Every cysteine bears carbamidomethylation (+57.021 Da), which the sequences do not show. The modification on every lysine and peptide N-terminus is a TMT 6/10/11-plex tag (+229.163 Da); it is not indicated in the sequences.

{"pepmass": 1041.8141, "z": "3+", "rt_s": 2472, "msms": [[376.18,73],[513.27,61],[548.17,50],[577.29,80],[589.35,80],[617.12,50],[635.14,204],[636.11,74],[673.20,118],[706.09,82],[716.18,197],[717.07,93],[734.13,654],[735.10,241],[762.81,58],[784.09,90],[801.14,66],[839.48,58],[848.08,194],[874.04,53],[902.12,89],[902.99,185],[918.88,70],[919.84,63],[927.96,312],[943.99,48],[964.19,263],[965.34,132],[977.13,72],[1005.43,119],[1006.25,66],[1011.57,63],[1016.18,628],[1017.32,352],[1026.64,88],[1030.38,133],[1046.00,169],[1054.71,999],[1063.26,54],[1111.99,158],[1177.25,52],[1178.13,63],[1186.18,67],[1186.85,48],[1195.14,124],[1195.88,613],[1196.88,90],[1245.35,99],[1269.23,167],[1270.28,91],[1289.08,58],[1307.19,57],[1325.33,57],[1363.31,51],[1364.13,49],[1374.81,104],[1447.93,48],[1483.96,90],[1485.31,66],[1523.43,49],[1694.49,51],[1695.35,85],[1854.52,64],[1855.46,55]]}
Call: CSASVPANPGVCGNCGENVYQCHK
How sure: secure, 99%
Modified residues: only the fixed ones
Chemical formula: C122[13C]8H205N37[15N]2O42S4
Precursor error: +0.3 ppm
Matched intensity: 77%
Bond coverage: 17 of 23
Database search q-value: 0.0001
Protein: E3 ubiquitin-protein ligase UBR4 (Ubr4, A2AN08)
Residues: 3660-3683
Species: Mus musculus
Observed mass: 3122.420 Da
Order taken from the database: C1-A3, P6-A7, P9-G10, G13-N14, G16-E17
Interpreted peaks:
m/z 1054.71: y16++
m/z 734.13: b5
m/z 1016.18: b8
m/z 1195.88: y19++
m/z 1017.32: b8 13C
m/z 927.96: y13++
m/z 964.19: y5
m/z 735.10: b5 13C
m/z 635.14: b4
m/z 716.18: b5-H2O
m/z 848.08: y12++
m/z 1269.23: b11
m/z 1111.99: y17++
m/z 965.34: y5 13C
m/z 673.20: y3
m/z 1374.81: b23++
m/z 1245.35: y20++
m/z 717.07: b5-H2O 13C
m/z 1270.28: b11 13C
m/z 784.09: y4-NH3
m/z 902.12: b7
m/z 706.09: b12-H2O++ or a5
m/z 589.35: y7++
m/z 636.11: b4 13C
m/z 376.18: y1
m/z 977.13: y14++
m/z 918.88: y13-H2O++
m/z 801.14: y4
m/z 1854.52: y13
m/z 513.27: y2
m/z 1855.46: y13 13C
m/z 1063.26: y6
m/z 1177.25: y7
m/z 1694.49: y12
m/z 1363.31: y9
m/z 548.17: b3
m/z 617.12: b4-H2O
m/z 1523.43: y10
m/z 1364.13: y9 13C

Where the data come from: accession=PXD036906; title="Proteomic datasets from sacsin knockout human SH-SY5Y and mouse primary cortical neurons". Organism(s): Mus musculus. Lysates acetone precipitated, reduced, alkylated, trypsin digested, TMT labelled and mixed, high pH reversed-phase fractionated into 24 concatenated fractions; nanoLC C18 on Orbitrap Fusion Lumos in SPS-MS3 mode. The enzyme used for digestion was trypsin. Peptide fragmentation: CID. Fragments were measured at unit resolution, so match them within 0.5 m/z.